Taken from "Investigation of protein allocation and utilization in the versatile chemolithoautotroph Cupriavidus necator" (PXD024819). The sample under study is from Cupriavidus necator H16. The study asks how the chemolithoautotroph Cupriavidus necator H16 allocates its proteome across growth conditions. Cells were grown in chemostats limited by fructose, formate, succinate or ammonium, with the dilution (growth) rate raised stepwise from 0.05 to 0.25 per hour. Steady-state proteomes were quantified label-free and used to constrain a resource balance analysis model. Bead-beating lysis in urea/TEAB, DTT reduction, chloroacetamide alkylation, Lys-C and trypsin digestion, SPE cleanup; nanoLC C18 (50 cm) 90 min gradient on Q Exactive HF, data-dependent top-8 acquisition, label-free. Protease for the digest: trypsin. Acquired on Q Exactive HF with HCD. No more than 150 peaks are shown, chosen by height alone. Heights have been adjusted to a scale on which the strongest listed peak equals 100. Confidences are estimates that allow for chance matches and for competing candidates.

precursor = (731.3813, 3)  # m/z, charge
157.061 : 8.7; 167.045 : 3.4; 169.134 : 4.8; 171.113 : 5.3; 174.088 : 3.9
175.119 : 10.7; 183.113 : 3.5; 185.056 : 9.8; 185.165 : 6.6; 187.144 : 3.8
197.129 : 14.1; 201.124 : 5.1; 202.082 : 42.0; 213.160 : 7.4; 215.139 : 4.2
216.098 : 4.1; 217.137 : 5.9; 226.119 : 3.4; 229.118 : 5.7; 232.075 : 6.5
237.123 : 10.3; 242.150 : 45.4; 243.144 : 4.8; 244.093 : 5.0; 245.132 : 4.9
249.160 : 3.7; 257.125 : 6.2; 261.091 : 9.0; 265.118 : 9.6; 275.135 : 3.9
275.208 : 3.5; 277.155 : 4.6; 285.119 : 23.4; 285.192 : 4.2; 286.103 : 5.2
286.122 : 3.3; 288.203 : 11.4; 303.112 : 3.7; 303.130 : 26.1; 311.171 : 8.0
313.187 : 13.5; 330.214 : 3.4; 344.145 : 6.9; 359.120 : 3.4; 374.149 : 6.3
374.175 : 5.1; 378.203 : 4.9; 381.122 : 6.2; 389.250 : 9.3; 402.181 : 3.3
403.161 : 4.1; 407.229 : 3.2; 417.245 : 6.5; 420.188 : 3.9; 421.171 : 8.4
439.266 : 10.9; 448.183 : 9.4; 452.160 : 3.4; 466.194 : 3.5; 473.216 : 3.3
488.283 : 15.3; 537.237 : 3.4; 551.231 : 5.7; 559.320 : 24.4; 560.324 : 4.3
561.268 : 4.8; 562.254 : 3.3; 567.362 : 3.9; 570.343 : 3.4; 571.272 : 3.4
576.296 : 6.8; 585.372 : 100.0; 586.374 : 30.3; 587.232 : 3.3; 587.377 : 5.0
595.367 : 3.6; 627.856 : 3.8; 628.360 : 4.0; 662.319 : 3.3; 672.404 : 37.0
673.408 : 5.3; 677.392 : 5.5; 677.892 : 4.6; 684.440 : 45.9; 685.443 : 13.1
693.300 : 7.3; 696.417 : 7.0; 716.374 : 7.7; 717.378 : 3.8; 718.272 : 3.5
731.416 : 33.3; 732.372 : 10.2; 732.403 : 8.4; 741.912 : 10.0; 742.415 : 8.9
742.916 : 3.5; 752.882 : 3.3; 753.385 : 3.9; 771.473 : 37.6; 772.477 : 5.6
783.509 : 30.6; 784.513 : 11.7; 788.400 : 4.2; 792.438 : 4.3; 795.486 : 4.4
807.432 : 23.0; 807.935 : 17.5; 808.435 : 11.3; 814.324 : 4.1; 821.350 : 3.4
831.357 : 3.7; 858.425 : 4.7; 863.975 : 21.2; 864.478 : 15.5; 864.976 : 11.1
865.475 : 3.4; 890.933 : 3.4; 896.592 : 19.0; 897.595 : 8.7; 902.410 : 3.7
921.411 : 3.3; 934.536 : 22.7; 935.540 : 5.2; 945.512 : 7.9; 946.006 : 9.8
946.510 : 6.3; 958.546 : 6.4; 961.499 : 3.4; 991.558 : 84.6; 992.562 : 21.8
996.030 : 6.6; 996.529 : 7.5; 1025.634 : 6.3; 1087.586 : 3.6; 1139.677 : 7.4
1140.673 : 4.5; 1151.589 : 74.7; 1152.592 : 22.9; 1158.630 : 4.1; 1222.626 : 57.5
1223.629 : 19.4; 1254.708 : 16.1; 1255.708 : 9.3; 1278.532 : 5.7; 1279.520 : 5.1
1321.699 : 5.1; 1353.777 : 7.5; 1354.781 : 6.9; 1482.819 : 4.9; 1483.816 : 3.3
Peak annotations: 275.208 (y(2)) | 389.250 (y(3)) | 585.372 (y(5)) | 684.440 (y(6)) | 783.509 (y(7)) | 896.592 (y(8)) | 1025.634 (y(9)) | 1139.677 (y(10)) | 570.343 (y(10)(2+)) | 1254.708 (y(11)) | 627.856 (y(11)(2+)) | 1353.777 (y(12)) | 677.392 (y(12)(2+)) | 1482.819 (y(13)) | 741.912 (y(13)(2+)) | 807.432 (y(14)(2+)) | 863.975 (y(15)(2+)) | 945.512 (y(16)(2+)) | 996.030 (y(17)(2+)) | 202.082 (b(2)) | 303.130 (b(3)) | 466.194 (b(4)) | 185.056 (b(2)-NH3) | 285.119 (b(3)-H2O) | 286.103 (b(3)-NH3) | 448.183 (b(4)-H2O) | 561.268 (b(5)-H2O) | 562.254 (b(5)-NH3) | 821.350 (b(7)-H2O) | 1278.532 (b(11)-H2O) | 1279.520 (b(11)-NH3) | 174.088 (a(2)) | 275.135 (a(3)) | 311.171 (internal PVN) | 344.145 (internal EVD) | 359.120 (internal DNE) | 374.175 (internal LME) | 378.203 (internal TYL) | 439.266 (internal PVNK) | 537.237 (internal YLME) | 286.122 (b(3)-H2O isotope) | 586.374 (y(5) isotope) | 587.377 (y(5) 2nd isotope) | 628.360 (y(11)(2+) isotope) | 677.892 (y(12)(2+) isotope) | 685.443 (y(6) isotope) | 742.415 (y(13)(2+) isotope) | 742.916 (y(13)(2+) 2nd isotope) | 784.513 (y(7) isotope) | 807.935 (y(14)(2+) isotope) | 808.435 (y(14)(2+) 2nd isotope) | 864.478 (y(15)(2+) isotope) | 864.976 (y(15)(2+) 2nd isotope) | 865.475 (y(15)(2+) 3rd isotope) | 897.595 (y(8) isotope) | 946.006 (y(16)(2+) isotope) | 946.510 (y(16)(2+) 2nd isotope) | 996.529 (y(17)(2+) isotope) | 1140.673 (y(10) isotope) | 1255.708 (y(11) isotope) | 1354.781 (y(12) isotope) | 1483.816 (y(13) isotope)
Sequences that fit:
  SNTYLMEVDNELVVPVNKK: firm
Modified residues: none
Theoretical neutral mass: 2191.1195 Da
Bond coverage: 15 of 18
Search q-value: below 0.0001
Organism: Cupriavidus necator
Residues whose order the peaks leave open: S1-N2, P15-V16